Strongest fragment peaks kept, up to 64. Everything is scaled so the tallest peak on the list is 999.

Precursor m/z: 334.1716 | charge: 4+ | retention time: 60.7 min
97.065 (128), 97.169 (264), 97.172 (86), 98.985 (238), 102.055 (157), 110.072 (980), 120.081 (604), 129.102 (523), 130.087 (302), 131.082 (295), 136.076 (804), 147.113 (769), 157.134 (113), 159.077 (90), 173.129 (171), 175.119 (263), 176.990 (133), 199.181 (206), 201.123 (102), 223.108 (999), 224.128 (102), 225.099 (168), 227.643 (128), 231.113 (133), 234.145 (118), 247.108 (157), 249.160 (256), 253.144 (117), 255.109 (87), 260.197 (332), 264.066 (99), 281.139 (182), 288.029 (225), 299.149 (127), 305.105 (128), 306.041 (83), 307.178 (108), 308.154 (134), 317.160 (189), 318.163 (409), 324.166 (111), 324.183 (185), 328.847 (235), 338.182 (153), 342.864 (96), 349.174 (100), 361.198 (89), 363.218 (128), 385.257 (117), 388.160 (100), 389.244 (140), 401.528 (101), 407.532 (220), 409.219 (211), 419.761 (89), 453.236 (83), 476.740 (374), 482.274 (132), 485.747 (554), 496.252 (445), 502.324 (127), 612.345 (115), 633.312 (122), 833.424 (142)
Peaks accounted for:
H immonium 110.072
Y immonium 136.076
a2 173.129
y1 175.119
b2 201.123
y5-H2O++ 308.154
y5++ 317.160
y8+++ 324.166
y2 338.182
int. SYH 388.160
y10+++ 407.532
y3 409.219
y8-H2O++ 476.740
y8++ 485.747
y4 496.252
y5 633.312
y7 833.424
Proposed peptide: LSYHSLHSAYR
Confidence: 0.99
Modifications: none; Precursor mass error: -0.1 ppm; Matched intensity: 35%; Bonds covered: 9 of 10; Protein match: Hexosyltransferase (Chpf, Q9VYH2); Position in protein: 442-452; Species: Drosophila melanogaster; Observed mass: 1332.657 Da; Order taken from the database: S5-L6

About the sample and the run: Biological source: Drosophila melanogaster. Conditions of this sample: strain: S2R+; material: cells; genotype: control knockdown (lacZ dsRNA). Proteins were proteolysed with trypsin. Mass spectrometer: Q Exactive Plus. Fragmentation method: HCD.